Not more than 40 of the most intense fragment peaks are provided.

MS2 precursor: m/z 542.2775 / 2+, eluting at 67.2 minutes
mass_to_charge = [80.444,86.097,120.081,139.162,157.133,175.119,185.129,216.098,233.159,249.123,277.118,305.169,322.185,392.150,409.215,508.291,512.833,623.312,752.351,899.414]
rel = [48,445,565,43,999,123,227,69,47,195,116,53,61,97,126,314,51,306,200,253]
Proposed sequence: AIFEDVSFR 0.99
Elemental formula: C50H74N12O15; Calculated monoisotopic mass: 1082.5397 Da; Mass error: +0.7 ppm; Matched intensity: 91%; Neutral mass: 1082.540 Da; Stretches of unproven order: A1-I2
Peak labels:
ion	m/z
y_1 +R	175.119
y_2 +F	322.185
y_3 +S	409.215
y_4 +V	508.291
y_5 +D	623.312
y_6 +E	752.351
y_7 +F	899.414
b_2 +AI	185.129
a_2	157.133
internal FE-CO	249.123
internal FE	277.118
imm. L/I	86.097
imm. F	120.081

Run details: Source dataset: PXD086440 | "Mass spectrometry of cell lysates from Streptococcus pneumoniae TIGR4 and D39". Species in the dataset: Streptococcus pneumoniae TIGR4 and Streptococcus pneumoniae D39. Cell lysates of Streptococcus pneumoniae strains TIGR4, a TIGR4 prp deletion mutant and D39 were fractionated by size-exclusion chromatography to identify an unknown protease. Protein bands from SDS-PAGE of the collected fractions were excised and identified by LC-MS/MS. Sample details: strain: D39; genotype: wild type; material: cell lysate; extract: size-exclusion fractions 4-5, >10 kDa, SDS-PAGE band. The digestion used trypsin. Tandem mass spectra were obtained on Q Exactive HF.